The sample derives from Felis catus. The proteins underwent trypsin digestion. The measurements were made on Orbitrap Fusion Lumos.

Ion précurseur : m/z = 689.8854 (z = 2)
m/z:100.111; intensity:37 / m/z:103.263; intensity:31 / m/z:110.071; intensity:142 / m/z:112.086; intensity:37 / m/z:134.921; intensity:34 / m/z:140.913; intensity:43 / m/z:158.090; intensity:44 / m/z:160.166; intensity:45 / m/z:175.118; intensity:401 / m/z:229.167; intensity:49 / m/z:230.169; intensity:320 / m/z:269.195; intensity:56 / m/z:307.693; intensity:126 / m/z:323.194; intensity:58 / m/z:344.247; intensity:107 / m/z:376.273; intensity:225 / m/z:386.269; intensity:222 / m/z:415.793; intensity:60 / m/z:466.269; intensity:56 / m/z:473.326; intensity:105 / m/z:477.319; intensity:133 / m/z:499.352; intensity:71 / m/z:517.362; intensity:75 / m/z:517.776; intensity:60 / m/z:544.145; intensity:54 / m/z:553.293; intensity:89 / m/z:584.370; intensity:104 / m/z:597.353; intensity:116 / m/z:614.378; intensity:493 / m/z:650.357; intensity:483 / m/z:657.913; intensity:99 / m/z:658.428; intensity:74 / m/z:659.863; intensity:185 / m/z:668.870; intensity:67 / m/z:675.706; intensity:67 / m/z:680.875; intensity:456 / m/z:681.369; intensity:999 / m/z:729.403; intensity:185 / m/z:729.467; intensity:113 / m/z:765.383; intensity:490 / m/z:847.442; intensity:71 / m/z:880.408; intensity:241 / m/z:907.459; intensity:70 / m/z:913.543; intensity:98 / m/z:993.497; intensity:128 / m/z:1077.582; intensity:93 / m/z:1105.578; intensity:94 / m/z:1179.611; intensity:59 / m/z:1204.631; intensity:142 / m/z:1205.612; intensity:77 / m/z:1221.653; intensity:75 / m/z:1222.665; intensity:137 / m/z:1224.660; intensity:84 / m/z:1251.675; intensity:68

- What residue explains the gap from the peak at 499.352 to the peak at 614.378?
  Gap: 115.026 | Match: asparagine (N) with deamidation | Residue mass: 115.027

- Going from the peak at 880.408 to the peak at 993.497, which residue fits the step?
  Observed 113.089, residue mass 113.084, matched to leucine or isoleucine (L/I).

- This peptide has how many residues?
  It contains 10 residues.

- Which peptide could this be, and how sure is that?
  {"[TMT6plex]-RLN[Deamidated]DFASAVR": "firm, 99%"}

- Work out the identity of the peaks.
  681.369 = parent-NH3++ | 614.378 = b3+ | 765.383 = y7+ | 650.357 = y6+ | 680.875 = parent-H2O++ | 175.118 = y1+ | 230.169 = tag ion | 880.408 = y8+ | 386.269 = b1+ | 729.403 = b4+ | 1204.631 = b9+ | 993.497 = y9+ | 597.353 = b3-NH3+ | 1105.578 = b8+ | 1077.582 = a8+ | 553.293 = b8++ | 499.352 = b2+ | 517.776 = b7++ | 158.090 = y1-NH3+ | 112.086 = immonium R-NH3

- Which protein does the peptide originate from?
  Cytochrome c oxidase subunit 5A, mitochondrial (COX5A, A0ABI7ZZQ5), residues 100 to 109.

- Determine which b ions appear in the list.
  b1, b2, b3, b4, b7, b8 and b9.

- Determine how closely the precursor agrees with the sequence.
  Calculated m/z: 689.8857; error: -0.4 ppm.

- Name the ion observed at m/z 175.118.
  m/z 175.118: y1+, the last residue (R), charge 1+.